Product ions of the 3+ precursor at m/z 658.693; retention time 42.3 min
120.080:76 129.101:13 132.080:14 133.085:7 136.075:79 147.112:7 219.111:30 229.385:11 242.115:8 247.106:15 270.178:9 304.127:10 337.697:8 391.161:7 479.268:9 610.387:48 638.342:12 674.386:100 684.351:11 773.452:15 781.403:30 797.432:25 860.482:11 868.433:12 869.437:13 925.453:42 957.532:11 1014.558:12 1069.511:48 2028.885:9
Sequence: VGLLDADIYGPSVPLM[Oxidation]LGK (confidence 0.50) or VGLLDADIYGPSVPIM[Oxidation]LGK (confidence 0.50)
Peak annotations for the first candidate:
674.386 → y6+
136.075 → imm. Y
610.387 → y6-CH4SO+
797.432 → b8+
773.452 → y7+
129.101 → a2+
1014.558 → y10+
684.351 → b7+
860.482 → y8+
957.532 → y9+
479.268 → y9++
270.178 → b3+
337.697 → y6++
147.112 → y1+

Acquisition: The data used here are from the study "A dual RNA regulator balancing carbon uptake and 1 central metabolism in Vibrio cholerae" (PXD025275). Sample origin: Vibrio cholerae O1 biovar El Tor str. N16961. Recorded for this sample: material: cell lysate immunoprecipitate; genotype: wild type with SPA-tagged vcdP over-expression plasmid; treatment: anti-FLAG pull-down; medium: LB; time: mid-log phase. The digesting enzyme was trypsin. Instrument = Q Exactive Plus; fragmentation = HCD.